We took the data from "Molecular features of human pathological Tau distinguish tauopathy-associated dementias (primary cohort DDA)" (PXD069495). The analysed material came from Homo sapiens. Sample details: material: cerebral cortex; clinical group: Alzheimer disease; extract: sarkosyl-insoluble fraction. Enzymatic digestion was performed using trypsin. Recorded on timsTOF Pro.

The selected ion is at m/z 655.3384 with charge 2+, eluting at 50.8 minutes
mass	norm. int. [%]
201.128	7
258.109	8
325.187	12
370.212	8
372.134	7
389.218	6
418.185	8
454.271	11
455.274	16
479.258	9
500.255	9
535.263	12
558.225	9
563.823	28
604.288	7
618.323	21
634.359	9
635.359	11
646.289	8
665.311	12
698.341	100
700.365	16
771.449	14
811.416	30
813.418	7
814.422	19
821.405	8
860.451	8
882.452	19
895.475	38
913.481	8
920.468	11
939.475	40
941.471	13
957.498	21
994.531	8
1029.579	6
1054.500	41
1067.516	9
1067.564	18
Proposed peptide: AALDGAIYC(pam)VSR [high, 99%]
Formula: C56H92N16O18S
Share of listed intensity explained: 22%
Backbone bonds with an ion: 5 of 11
Peptide ends: one end was not made by the enzyme
Stretches of unproven order: A1-L3, I7-Y8, C9-R12
Peak assignments: 535.263 y4, 811.416 y6, 882.452 y7, 939.475 y8, 1054.500 y9